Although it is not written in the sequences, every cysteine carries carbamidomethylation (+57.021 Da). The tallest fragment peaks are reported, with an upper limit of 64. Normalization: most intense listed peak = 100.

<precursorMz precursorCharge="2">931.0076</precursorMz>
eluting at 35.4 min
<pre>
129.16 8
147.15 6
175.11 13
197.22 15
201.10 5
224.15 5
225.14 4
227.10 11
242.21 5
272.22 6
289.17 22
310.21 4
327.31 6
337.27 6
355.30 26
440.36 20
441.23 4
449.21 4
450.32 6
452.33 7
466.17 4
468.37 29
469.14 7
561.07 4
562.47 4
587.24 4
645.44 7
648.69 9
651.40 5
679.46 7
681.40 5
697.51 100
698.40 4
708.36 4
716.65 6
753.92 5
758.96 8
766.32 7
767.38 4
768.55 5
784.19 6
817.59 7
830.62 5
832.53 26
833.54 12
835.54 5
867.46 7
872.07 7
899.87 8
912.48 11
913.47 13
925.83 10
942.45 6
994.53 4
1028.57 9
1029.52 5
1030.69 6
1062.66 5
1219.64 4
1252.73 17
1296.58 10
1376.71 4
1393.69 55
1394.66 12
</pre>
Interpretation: KLIIPPEQAYGPAGGGHR, 0.99
Modifications: none; Formula: C84H133N25O23; Calculated mass: 1860.0006 Da; Precursor mass error: +0.0 ppm; Matched intensity: 51%; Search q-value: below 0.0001; Species: Mycolicibacterium smegmatis; Residues whose order the peaks leave open: K1-L2, P6-Q8, A9-Y10, P12-H17
Peaks accounted for:
175.11: y(1)
224.15: b(2)-H2O
242.21: b(2)
327.31: a(3)
337.27: b(3)-H2O
355.30: b(3)
440.36: a(4)
450.32: b(4)-H2O
466.17: y(5)-NH3
468.37: b(4)
645.44: b(6)-NH3
648.69: y(13)(2+)
651.40: y(7)
697.51: y(14)(2+)
708.36: y(8)
753.92: y(15)(2+)
942.45: y(10)
1296.58: y(13)
1376.71: y(14)-NH3
1393.69: y(14)
1394.66: y(14) isotope

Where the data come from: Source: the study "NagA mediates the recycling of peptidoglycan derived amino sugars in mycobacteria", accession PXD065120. Source species: Mycolicibacterium smegmatis. Experimental condition: material: whole cells; medium: Middlebrook 7H9; time: mid-exponential phase (OD600 0.8); genotype: nagA deletion mutant. Enzymatic digestion was performed using trypsin. MS instrument: Orbitrap Fusion. MS2 resolution: low (0.5 m/z tolerance).